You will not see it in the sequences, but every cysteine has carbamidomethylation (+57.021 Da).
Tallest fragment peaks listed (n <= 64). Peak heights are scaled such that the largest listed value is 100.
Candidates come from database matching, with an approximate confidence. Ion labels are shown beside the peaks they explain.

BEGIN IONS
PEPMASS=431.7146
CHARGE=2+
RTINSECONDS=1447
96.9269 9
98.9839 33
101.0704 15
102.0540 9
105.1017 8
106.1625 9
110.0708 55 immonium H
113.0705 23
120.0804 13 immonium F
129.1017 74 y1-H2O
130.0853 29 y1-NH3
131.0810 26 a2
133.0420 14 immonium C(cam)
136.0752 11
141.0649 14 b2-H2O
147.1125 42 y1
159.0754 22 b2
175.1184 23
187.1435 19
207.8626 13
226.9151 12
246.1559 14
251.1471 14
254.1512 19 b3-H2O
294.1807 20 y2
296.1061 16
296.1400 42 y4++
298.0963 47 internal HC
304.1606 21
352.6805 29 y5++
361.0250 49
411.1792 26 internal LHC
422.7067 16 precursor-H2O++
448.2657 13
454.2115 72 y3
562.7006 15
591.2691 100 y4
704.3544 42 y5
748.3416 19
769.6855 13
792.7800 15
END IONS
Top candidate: GTLHCFK
How sure: 99%
Competing matches: n/a
Modifications: only the fixed ones; Elemental formula: C38H59N11O10S; Calculated mass: 861.4167 Da; Intensity explained: 65%; Species: Homo sapiens; Observed mass: 861.415 Da

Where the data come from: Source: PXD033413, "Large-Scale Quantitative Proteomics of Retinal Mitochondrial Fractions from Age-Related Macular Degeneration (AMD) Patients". Material from Homo sapiens was analysed. Experimental condition: material: retinal pigment epithelium, organelle-enriched fraction; clinical group: early AMD (Minnesota Grading System stage 2). The sample was digested using trypsin. The instrument in this experiment was Orbitrap Fusion Lumos.